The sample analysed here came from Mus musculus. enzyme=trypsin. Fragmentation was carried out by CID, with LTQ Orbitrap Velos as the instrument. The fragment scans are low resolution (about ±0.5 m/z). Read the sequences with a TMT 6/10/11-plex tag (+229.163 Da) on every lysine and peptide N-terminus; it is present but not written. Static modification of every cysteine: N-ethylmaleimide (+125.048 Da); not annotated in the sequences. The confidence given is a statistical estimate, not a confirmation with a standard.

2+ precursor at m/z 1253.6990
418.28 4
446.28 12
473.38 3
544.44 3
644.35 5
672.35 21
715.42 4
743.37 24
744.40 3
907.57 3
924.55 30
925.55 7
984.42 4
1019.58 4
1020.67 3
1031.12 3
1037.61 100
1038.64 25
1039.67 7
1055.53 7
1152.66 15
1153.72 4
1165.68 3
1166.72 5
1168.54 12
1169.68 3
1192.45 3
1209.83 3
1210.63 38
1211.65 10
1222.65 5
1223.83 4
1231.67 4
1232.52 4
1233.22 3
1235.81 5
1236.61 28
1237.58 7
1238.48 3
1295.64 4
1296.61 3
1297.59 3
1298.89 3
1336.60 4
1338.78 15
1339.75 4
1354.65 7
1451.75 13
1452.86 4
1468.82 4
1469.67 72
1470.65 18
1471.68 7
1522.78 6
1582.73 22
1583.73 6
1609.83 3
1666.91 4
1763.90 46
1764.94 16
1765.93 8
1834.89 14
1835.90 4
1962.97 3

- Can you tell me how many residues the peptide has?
  Residue count: 23.

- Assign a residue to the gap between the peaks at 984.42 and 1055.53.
  A difference of 71.11 is observed; it matches alanine (A), residue mass 71.04.

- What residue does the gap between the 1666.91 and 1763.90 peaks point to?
  Observed 96.99, residue mass 97.05, matched to proline (P).

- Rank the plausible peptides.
  SEPEAPGSALSVDLPGLLGQLAR
Confidence in the match: very strong, 99%

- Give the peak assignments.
  * 418.28 = a2
* 446.28 = b2
* 544.44 = y5
* 644.35 = a4
* 672.35 = b4
* 715.42 = a5
* 743.37 = b5
* 744.40 = b5 13C
* 907.57 = y9-NH3
* 924.55 = y9
* 925.55 = y9 13C
* 984.42 = b8
* 1019.58 = y10-H2O
* 1031.12 = y21++
* 1037.61 = y10
* 1038.64 = y10 13C
* 1055.53 = b9
* 1152.66 = y11
* 1153.72 = y11 13C
* 1168.54 = b10
* 1169.68 = b10 13C
* 1336.60 = b12-H2O
* 1338.78 = y13
* 1339.75 = y13 13C
* 1354.65 = b12
* 1451.75 = y14
* 1452.86 = y14 13C
* 1469.67 = b13
* 1470.65 = b13 13C
* 1522.78 = y15
* 1582.73 = b14
* 1583.73 = b14 13C
* 1609.83 = y16
* 1666.91 = y17
* 1763.90 = y18
* 1764.94 = y18 13C
* 1834.89 = y19
* 1835.90 = y19 13C
* 1962.97 = b18

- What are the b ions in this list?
  b2, b4, b5, b8, b9, b10, b12, b13, b14 and b18.

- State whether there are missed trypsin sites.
  The peptide contains none.

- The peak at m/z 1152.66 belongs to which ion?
  m/z 1152.66 is due to y11, that is, the last 11 residues (DLPGLLGQLAR), charge 1+.

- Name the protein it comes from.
  Extended synaptotagmin-2 (Esyt2, Q3TZZ7), residues 20 to 42.